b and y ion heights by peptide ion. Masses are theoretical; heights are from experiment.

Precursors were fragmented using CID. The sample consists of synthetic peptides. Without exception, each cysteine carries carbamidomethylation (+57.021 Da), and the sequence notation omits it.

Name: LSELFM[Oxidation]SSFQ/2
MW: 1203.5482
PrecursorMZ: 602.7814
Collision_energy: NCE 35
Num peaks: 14
201.123 20 b2+
294.145 220 y2+
330.166 100 b3+
381.177 130 y3+
443.250 300 b4+
468.209 899 y4+
590.318 470 b5+
615.244 460 y5+
737.354 999 b6+
762.313 420 y6+
824.386 140 b7+
875.397 80 y7+
911.418 120 b8+
1058.486 360 b9+

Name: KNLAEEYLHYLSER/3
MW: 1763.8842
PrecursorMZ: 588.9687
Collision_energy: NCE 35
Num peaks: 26
175.119 20 y1+
243.145 10 b2+
391.194 60 y3+
402.704 220 y6++
459.246 30 y7++
504.278 170 y4+
540.777 60 y8++
549.783 200 b9++
556.309 20 b5+
605.299 60 y9++
631.314 70 b10++
667.341 310 y5+
669.820 70 y10++
685.352 40 b6+
687.856 30 b11++
705.338 280 y11++
761.880 350 y12++
795.894 50 b13++
804.400 150 y6+
818.902 999 y13++
848.415 50 b7+
917.484 30 y7+
961.499 100 b8+
1080.547 20 y8+
1209.590 10 y9+
1338.632 10 y10+

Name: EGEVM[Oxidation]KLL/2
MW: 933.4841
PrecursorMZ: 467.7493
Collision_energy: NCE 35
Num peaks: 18
132.102 43 y1+
187.071 43 b2+
245.186 217 y2+
310.196 195 y5++
316.114 130 b3+
345.660 65 b6++
373.281 717 y3+
374.717 152 y6++
402.202 999 b7++
403.228 326 y7++
415.182 65 b4+
520.316 934 y4+
562.218 65 b5+
619.385 282 y5+
690.313 174 b6+
748.427 43 y6+
803.397 608 b7+
805.449 43 y7+

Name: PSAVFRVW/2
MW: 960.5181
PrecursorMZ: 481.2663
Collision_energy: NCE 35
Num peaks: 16
185.092 230 b2+
205.097 110 y1+
256.129 270 b3+
304.166 60 y2+
329.687 110 b6++
353.705 10 y5++
355.198 280 b4+
379.221 250 b7++
460.267 170 y3+
502.266 40 b5+
607.335 999 y4+
658.367 100 b6+
706.404 470 y5+
757.436 240 b7+
777.441 819 y6+
864.473 480 y7+